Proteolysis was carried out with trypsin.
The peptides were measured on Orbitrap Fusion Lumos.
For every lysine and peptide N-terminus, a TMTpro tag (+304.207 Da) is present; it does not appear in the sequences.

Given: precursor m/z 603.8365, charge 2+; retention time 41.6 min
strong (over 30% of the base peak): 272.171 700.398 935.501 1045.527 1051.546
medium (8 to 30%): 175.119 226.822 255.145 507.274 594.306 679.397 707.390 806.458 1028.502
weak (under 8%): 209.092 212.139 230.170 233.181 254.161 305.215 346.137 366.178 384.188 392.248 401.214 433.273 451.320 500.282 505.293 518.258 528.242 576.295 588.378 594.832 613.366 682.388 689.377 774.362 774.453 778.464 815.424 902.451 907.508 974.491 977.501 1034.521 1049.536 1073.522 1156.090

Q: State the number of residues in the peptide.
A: 8 amino acid residues.

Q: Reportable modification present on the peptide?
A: Modified: yes (deamidation on Q6).

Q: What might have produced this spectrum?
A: SDSIVQ[Deamidated]PR, probability 99%

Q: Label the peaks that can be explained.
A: 175.119 (y1); 254.161 (y2-H2O); 255.145 (y2-NH3); 272.171 (y2); 305.215 (intact tag); 384.188 (y3-NH3); 392.248 (b1); 401.214 (y3); 500.282 (y4); 507.274 (b2); 576.295 (b3-H2O); 594.306 (b3); 594.832 (precursor-H2O^2); 613.366 (y5); 679.397 (a4); 682.388 (y6-H2O); 689.377 (b4-H2O); 700.398 (y6); 707.390 (b4); 778.464 (a5); 806.458 (b5); 815.424 (y7); 907.508 (a6); 935.501 (b6)